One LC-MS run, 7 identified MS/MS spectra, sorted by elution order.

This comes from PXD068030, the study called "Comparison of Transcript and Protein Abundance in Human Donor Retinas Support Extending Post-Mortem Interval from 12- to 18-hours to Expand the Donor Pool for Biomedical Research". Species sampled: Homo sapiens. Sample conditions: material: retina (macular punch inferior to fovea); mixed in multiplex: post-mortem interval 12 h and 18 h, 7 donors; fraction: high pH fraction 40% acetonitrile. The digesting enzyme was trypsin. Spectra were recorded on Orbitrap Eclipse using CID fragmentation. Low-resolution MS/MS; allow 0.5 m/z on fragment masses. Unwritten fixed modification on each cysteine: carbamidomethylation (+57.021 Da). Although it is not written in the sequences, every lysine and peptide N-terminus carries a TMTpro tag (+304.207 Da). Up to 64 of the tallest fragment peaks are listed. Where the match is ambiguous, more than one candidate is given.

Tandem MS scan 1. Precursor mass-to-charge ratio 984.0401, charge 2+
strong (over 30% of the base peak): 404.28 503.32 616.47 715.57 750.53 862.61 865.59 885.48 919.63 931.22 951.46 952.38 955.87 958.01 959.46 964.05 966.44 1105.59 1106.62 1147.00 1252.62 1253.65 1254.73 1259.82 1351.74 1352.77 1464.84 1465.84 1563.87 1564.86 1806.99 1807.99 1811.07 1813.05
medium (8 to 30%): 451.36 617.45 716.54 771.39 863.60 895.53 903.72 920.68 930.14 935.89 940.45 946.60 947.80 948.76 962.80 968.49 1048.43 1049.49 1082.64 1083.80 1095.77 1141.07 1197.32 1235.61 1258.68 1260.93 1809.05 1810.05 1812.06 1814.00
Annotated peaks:
ion	m/z
y_7	1252.62
b_4	715.57
y_6	1105.59
y_7 M+1	1253.65
y_8	1351.74
b_5	862.61
b_3	616.47
y_4	885.48
b_2	503.32
y_6 M+1	1106.62
y_10	1563.87
y_8 M+1	1352.77
b_1	404.28
b_6	919.63
y_9	1464.84
b_4 M+1	716.54
y_1	451.36
b_5 M+1	863.60
y_7-17	1235.61
y_3	771.39
y_5	1048.43
b_6 M+1	920.68
b_7	1082.64
b_3 M+1	617.45
First choice: VVLVFGYNCCK (confident)
PTMs: only the fixed ones; Chemical formula: C77[13C]14H145N17[15N]4O22S2; Error: -0.5 ppm; Matched intensity: 44%; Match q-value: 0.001; Organism: Homo sapiens

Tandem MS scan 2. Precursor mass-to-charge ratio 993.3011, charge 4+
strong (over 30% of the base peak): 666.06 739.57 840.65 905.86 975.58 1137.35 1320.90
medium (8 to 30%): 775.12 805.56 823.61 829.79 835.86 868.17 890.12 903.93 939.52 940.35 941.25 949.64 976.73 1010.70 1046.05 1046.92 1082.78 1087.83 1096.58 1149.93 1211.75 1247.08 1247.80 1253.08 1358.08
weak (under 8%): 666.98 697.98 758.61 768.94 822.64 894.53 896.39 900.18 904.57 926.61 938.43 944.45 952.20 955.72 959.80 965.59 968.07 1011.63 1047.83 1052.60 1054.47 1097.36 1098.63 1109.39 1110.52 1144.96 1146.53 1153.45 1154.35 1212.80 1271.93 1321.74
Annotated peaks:
ion	m/z
y_10^2+	666.06
y_11^2+	739.57
b_25^2+	1320.90
b_5 or y_13^2+	840.65
b_22-18^2+	1137.35
y_12^2+	775.12
b_24^2+	1247.08
b_23^2+	1211.75
y_23^3+	835.86
b_17^2+	939.52
y_18^2+	1046.92
y_14^2+	890.12
y_23^2+	1253.08
b_16^2+	903.93
b_20^2+	1046.05
b_19^2+	1010.70
b_21-18^2+	1087.83
b_21^2+	1096.58
y_19^2+	1082.78
y_4	758.61
b_6-17	894.53
First choice: AAQHQANQAAVAAQAAAAAATVMAFPPGALHPLPK (confident)
PTMs: only the fixed ones; Chemical formula: C165[13C]14H287N47[15N]4O48S; Error: +2.4 ppm; Matched intensity: 47%; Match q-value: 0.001; Organism: Homo sapiens

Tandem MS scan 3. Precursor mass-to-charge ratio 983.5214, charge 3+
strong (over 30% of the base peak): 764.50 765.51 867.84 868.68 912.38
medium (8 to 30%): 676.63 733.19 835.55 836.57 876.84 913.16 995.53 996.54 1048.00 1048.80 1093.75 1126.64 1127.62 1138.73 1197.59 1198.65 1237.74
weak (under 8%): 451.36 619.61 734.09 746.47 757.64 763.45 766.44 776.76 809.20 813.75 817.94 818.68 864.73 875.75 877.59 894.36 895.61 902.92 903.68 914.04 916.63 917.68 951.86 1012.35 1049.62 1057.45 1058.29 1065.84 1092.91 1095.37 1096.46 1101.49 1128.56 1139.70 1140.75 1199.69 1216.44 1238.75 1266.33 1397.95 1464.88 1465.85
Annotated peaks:
ion	m/z
b_15-18^2+	867.84
b_16^2+	912.38
y_4	764.50
y_4 M+1	765.51
y_5	835.55
b_12^2+	733.19
y_8	1197.59
y_5 M+1	836.57
y_8 M+1	1198.65
b_15^2+	876.84
y_7	1126.64
y_6	995.53
b_9	1237.74
b_8	1138.73
b_11^2+	676.63
y_7 M+1	1127.62
b_9 M+1	1238.75
b_8 M+1	1139.70
y_1	451.36
b_12	1464.88
y_4-18	746.47
First choice: AAWYTAGIVGGLSTVAMCAPSEK (probable)
PTMs: only the fixed ones; Chemical formula: C119[13C]14H212N28[15N]4O38S2; Error: -0.3 ppm; Matched intensity: 62%; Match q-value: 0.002; Organism: Homo sapiens

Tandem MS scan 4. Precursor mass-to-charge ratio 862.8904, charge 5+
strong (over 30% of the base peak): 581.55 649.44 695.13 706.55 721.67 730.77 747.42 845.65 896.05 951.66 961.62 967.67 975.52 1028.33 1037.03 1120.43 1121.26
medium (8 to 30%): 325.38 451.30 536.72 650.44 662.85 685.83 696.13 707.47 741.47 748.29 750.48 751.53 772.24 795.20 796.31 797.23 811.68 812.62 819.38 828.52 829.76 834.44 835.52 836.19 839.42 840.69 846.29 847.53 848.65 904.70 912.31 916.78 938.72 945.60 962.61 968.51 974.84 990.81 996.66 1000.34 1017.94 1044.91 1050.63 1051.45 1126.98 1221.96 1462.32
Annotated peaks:
ion	m/z
y_10^2+	695.13
y_3	649.44
b_16^2+	1120.43
y_17^2+	1037.03
b_9^2+	581.55
y_22^3+	967.67
b_11^2+	706.55
y_13^2+	845.65
y_11^2+	730.77
b_7	961.62
y_3 M+1	650.44
y_12^2+	795.20
y_4	750.48
y_1	451.30
y_15^2+	938.72
y_3^2+	325.38
First choice: LAGAWASEAYSPQGLKPVVSTEAPPIIFATPTK (probable)
PTMs: only the fixed ones; Chemical formula: C182[13C]21H320N40[15N]6O55; Error: -0.6 ppm; Matched intensity: 38%; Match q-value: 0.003; Organism: Homo sapiens

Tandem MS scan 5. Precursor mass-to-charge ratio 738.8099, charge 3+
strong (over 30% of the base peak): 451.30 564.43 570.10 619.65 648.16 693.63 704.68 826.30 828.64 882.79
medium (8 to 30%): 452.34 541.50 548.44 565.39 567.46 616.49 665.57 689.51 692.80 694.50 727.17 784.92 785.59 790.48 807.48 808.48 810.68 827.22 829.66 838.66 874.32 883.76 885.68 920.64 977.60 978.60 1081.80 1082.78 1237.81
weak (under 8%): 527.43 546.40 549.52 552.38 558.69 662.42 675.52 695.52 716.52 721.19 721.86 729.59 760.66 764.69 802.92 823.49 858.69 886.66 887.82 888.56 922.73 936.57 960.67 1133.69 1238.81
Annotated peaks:
ion	m/z
b_14^2+	826.30
y_1	451.30
b_10^2+	619.65
y_2	564.43
b_12^2+	704.68
b_11^2+	648.16
b_15^2+	882.79
b_5	828.64
b_9^2+	570.10
y_3	693.63
y_4	807.48
y_6	977.60
y_8^2+	567.46
b_8	1081.80
b_5 M+1	829.66
b_6	885.68
b_8^2+	541.50
y_2 M+1	565.39
y_1 M+1	452.34
b_8 M+1	1082.78
y_6 M+1	978.60
y_3 M+1	694.50
y_10^2+	665.57
y_5	920.64
b_10	1237.81
b_3	616.49
y_4-17	790.48
y_4 M+1	808.48
b_5-18	810.68
b_4	729.59
y_6-17	960.67
y_3-18	675.52
b_6 M+1	886.66
y_8	1133.69
b_10 M+1	1238.81
y_2-18	546.40
First choice: LVVLVGPVGVGLNELK (confident)
PTMs: only the fixed ones; Chemical formula: C91[13C]14H182N20[15N]4O26; Error: +3.2 ppm; Matched intensity: 77%; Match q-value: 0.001; Organism: Homo sapiens

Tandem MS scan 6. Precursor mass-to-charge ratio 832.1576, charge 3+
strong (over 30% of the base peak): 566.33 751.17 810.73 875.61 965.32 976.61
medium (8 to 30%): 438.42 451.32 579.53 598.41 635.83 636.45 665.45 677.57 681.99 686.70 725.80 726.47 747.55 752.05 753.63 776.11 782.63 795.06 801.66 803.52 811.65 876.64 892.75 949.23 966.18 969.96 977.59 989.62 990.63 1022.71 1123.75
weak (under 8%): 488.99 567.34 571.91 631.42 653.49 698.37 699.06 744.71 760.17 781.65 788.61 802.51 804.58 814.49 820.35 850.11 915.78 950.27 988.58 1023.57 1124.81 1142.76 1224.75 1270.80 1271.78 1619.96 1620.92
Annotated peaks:
ion	m/z
b_12^2+	810.73
b_11-18^2+	751.17
y_5	875.61
b_15^2+	965.32
y_2	566.33
y_6	976.61
b_6	989.62
y_5 M+1	876.64
b_10^2+	686.70
b_10-18^2+	677.57
y_1	451.32
b_9^2+	635.83
b_16^2+	1022.71
b_12-18^2+	801.66
y_5^2+	438.42
y_3	665.45
b_6 M+1	990.63
y_11^2+	753.63
b_5	803.52
y_6 M+1	977.59
y_7	1123.75
b_8^2+	579.53
b_14^2+	915.78
b_12	1619.96
y_2 M+1	567.34
y_6^2+	488.99
b_5 M+1	804.58
b_13-18^2+	850.11
b_12 M+1	1620.92
y_7 M+1	1124.81
b_9	1270.80
b_11^2+	760.17
y_8	1224.75
b_9 M+1	1271.78
First choice: VSIAQWPALTFTPLVDK (confident)
PTMs: only the fixed ones; Chemical formula: C106[13C]14H190N22[15N]4O30; Error: +0.7 ppm; Matched intensity: 72%; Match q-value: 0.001; Organism: Homo sapiens

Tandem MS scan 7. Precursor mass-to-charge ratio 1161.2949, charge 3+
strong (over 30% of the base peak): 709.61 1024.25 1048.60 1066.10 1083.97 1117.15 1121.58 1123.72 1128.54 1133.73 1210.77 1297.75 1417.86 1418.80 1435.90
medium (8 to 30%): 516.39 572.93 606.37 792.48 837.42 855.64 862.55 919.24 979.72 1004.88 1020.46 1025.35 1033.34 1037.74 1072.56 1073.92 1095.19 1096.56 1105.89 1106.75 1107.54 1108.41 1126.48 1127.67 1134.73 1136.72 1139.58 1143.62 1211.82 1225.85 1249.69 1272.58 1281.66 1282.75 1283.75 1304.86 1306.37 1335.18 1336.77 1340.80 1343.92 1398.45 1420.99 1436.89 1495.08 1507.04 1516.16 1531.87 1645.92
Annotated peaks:
ion	m/z
y_17^2+	1024.25
b_12	1435.90
y_9	1210.77
b_12-18	1417.86
y_10	1297.75
y_19^2+	1117.15
b_12-18 M+1	1418.80
b_12 M+1	1436.89
y_9 M+1	1211.82
y_18^2+	1073.92
b_20^2+	1136.72
b_20-18^2+	1127.67
b_5	792.48
y_15^2+	919.24
y_5	855.64
b_14	1645.92
b_10	1249.69
b_3	606.37
b_11	1336.77
y_12	1531.87
First choice: VDSSVLGSLSSVPLTGFSFSPGNSSLFGK (probable)
PTMs: only the fixed ones; Chemical formula: C145[13C]14H251N33[15N]4O49; Error: -0.3 ppm; Matched intensity: 38%; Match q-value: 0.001; Organism: Homo sapiens